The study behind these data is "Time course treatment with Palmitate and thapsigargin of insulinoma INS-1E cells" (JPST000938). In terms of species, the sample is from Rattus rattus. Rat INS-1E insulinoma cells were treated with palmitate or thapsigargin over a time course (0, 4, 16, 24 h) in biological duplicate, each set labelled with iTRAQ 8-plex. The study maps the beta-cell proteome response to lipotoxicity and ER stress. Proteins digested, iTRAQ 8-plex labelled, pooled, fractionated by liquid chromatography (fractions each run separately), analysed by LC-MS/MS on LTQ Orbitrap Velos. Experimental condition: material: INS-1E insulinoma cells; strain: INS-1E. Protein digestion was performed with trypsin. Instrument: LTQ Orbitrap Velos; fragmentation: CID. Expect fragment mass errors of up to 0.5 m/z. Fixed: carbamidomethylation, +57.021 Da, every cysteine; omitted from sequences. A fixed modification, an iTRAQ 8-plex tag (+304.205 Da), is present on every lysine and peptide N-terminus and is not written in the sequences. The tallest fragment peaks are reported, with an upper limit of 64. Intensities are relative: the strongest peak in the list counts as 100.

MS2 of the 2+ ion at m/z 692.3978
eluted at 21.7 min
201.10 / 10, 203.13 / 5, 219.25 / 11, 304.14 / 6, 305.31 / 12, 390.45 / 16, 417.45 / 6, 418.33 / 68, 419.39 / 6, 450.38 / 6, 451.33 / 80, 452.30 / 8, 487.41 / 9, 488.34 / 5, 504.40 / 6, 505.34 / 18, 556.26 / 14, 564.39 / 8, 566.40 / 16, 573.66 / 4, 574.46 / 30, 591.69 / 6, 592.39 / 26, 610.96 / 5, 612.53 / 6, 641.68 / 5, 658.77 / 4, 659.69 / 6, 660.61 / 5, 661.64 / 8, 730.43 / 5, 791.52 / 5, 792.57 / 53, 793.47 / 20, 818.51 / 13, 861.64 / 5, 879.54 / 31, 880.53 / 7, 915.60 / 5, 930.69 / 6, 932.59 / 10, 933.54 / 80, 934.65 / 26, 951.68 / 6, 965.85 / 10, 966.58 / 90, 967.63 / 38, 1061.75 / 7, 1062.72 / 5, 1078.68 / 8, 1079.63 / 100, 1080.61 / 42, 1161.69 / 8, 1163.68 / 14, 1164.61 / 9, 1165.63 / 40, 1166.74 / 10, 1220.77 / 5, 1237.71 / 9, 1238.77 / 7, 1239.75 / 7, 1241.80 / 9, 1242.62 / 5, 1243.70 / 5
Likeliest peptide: ISSPEDK
P(correct): 98%
Modified residues: only the fixed ones; Formula: C46[13C]14H102N14[15N]2O20; Theoretical neutral mass: 1382.7867 Da; Mass error: -4.1 ppm; Cleavages seen: 5 of 6; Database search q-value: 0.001; Precursor neutral mass: 1382.781 Da
Fragment assignments: 451.33: y_1, 566.40: y_2, 792.57: y_4, 879.54: y_5, 966.58: y_6, 418.33: b_1, 505.34: b_2, 592.39: b_3, 818.51: b_5, 933.54: b_6, 861.64: y_5-H2O, 487.41: b_2-H2O, 574.46: b_3-H2O, 915.60: b_6-H2O, 390.45: a_1, 564.39: a_3, 419.39: b_1 isotope, 452.30: y_1 isotope, 793.47: y_4 isotope, 880.53: y_5 isotope, 934.65: b_6 isotope, 967.63: y_6 isotope